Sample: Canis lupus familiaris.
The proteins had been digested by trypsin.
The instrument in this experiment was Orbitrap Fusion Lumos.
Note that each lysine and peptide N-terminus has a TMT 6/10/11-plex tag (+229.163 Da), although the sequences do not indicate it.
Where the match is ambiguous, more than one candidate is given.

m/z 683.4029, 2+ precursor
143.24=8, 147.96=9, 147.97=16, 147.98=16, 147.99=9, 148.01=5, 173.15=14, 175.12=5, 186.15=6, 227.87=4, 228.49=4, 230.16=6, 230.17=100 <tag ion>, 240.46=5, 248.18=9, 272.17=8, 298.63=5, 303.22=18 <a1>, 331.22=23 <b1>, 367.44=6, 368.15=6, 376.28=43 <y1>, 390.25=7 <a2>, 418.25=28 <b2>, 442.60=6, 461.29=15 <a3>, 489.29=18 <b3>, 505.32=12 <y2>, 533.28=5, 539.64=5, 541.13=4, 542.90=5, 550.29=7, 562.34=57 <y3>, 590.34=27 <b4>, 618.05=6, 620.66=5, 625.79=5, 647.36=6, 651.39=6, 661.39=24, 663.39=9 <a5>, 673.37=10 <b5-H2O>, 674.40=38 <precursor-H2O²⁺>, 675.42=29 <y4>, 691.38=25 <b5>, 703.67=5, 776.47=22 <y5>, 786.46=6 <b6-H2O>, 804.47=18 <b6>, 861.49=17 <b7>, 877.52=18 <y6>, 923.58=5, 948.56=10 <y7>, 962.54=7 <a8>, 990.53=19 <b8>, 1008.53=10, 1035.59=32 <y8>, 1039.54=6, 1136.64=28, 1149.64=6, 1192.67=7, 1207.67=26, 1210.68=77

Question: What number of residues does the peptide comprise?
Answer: Residues: 9.

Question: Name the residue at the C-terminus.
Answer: Residue: lysine (K).

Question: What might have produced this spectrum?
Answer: TSATTLGEK (prob. 0.99)

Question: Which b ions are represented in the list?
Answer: b1, b2, b3, b4, b5, b6, b7 and b8.

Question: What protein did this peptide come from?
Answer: Elongin-A (RPL11, A0A8C0PX54), residues 694 to 702; the same sequence is also encoded elsewhere (other genes: 1).

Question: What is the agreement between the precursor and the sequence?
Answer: Using the theoretical m/z of 683.4031, one obtains an error of -0.3 ppm.